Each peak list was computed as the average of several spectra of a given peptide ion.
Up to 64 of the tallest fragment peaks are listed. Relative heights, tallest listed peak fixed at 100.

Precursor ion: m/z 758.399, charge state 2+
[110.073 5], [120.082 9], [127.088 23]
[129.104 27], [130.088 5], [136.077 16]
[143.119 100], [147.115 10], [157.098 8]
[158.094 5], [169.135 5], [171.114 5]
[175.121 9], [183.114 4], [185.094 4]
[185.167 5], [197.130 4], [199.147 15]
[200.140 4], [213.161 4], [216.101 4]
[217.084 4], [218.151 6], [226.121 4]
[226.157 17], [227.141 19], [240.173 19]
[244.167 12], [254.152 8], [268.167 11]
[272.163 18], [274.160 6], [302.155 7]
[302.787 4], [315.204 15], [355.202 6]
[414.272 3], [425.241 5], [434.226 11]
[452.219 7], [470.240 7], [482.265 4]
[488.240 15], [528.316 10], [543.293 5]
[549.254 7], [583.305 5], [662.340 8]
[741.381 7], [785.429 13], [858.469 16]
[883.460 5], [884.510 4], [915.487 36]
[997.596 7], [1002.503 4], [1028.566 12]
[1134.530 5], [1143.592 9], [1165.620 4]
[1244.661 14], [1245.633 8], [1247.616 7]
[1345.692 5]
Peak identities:
147.115	y1 +K
218.151	y2 +A
434.226	y4 +SE
549.254	y5 +D
662.340	y6 +I
858.469	y8 +PV
915.487	y9 +G
1028.566	y10 +I
1143.592	y11 +D
1244.661	y12 +T
1345.692	y13 +T
171.114	b1 +(+57.02)-L
272.163	b2 +T
488.240	b4 +TD
129.104	y1-H2O
130.088	y1-NH3
200.140	y2-H2O
254.152	b2-H2O
355.202	b3-H2O
583.305	b5-H2O
143.119	a1
244.167	a2
169.135	PV-CO internal
185.167	VI-CO internal
197.130	PV internal
213.161	VI internal
217.084	TD internal
268.167	IGP internal
425.241	PVID internal
Likeliest peptide: (+57.02)-LTTDIGPVIDSEAK [99%]
Modified residues: carbamidomethylation on the N-terminus | Molecular formula: C65H110N16O25 | Calculated mass: 1514.7828 Da | Bond coverage: 11 of 13 | Taxon: Escherichia coli | Order taken from the database: P7-V8, S11-E12

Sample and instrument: The specimen is from Escherichia coli. The peptide ions were fragmented by HCD.